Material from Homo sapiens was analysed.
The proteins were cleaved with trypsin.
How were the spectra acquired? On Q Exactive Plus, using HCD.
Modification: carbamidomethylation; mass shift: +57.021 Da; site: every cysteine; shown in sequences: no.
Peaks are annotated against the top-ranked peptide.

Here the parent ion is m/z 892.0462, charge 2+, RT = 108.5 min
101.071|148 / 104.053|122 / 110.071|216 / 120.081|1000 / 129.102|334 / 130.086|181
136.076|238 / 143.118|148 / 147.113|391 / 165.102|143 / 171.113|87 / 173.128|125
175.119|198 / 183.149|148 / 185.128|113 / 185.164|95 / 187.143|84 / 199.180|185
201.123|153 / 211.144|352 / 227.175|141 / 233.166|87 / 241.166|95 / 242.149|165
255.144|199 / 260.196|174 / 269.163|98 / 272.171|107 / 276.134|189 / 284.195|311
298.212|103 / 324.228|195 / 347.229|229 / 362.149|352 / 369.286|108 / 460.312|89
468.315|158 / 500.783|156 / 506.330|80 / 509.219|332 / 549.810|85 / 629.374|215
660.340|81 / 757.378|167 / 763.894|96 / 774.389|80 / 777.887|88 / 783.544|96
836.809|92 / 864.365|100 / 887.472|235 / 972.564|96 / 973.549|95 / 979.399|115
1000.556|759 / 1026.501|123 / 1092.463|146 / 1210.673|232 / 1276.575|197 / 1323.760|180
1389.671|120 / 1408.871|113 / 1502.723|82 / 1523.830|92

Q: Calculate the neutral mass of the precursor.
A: 1782.078 Da; that is (m/z − 1.00728) times 2.

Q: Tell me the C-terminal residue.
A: Lysine, i.e. K.

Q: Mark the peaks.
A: 147.113 [y1] | 260.196 [y2] | 347.229 [y3] | 460.312 [y4] | 660.340 [b5] | 774.389 [b6] | 887.472 [b7] | 1000.556 [b8] | 500.783 [b8²⁺] | 129.102 [y1-H2O] | 130.086 [y1-NH3] | 972.564 [a8] | 324.228 [internal-IIP] | 120.081 [immonium F]

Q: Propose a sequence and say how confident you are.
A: RNFIENIIPIIISLK
How sure: high